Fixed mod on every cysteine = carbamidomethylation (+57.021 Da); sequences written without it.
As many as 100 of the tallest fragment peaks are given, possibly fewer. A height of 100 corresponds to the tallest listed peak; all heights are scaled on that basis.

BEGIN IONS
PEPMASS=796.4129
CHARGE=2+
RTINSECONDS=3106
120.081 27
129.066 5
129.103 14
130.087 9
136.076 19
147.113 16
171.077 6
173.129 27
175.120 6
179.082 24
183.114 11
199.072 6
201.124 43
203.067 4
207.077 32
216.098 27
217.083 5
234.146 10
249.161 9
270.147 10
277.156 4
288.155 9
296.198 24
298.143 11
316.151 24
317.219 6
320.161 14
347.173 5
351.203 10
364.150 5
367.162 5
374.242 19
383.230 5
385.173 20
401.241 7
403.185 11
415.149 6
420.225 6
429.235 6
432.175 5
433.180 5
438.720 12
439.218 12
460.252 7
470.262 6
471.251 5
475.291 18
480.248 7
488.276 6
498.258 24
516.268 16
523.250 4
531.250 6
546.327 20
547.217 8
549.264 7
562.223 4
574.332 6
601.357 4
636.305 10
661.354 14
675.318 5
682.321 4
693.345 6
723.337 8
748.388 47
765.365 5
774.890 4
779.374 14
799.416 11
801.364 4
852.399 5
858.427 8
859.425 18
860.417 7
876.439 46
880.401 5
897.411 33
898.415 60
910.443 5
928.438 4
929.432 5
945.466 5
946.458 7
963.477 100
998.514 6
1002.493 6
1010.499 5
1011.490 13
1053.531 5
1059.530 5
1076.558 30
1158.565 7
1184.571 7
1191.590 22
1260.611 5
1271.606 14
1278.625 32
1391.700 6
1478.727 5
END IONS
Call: LSLSDLSQSDATGGLK
Match confidence: 0.99
Molecular formula: C66H114N18O27 | Monoisotopic mass: 1590.8101 Da | Precursor error: +0.7 ppm | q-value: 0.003 | Neutral mass: 1590.811 Da | Residues whose order the peaks leave open: G14-L15
Ion assignments:
y1-H2O 129.103
y1-NH3 130.087
y1 147.113
a2 173.129
b2-H2O 183.114
b2 201.124
SD internal 203.067
SQ internal 216.098
SLS-H2O internal 270.147
SLS internal 288.155
b3-H2O 296.198
LSD-H2O internal 298.143
LSD internal 316.151
y3 317.219
y4 374.242
b4-H2O 383.230
b4 401.241
SLSD internal 403.185
LSDL internal 429.235
y5 475.291
a5 488.276
b5-H2O 498.258
b5 516.268
y6 546.327
y7 661.354
y8 748.388
y9-H2O 858.427
y9-NH3 859.425
y9 876.439
y10-H2O 945.466
y10-NH3 946.458
y10 963.477
y11-NH3 1059.530
y11 1076.558
y12 1191.590
y13-H2O 1260.611
y13 1278.625
y14 1391.700
y15 1478.727

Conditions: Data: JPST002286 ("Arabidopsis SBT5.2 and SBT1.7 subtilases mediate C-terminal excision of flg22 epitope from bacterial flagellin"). The sample: organism: Arabidopsis thaliana; strain: Columbia; material: submerged culture medium; genotype: wild type; medium: B5 liquid medium with 1% sucrose; extract: Lys-C/trypsin digest. Proteolysis: trypsin. The spectra come from Q Exactive, and fragmentation was by HCD.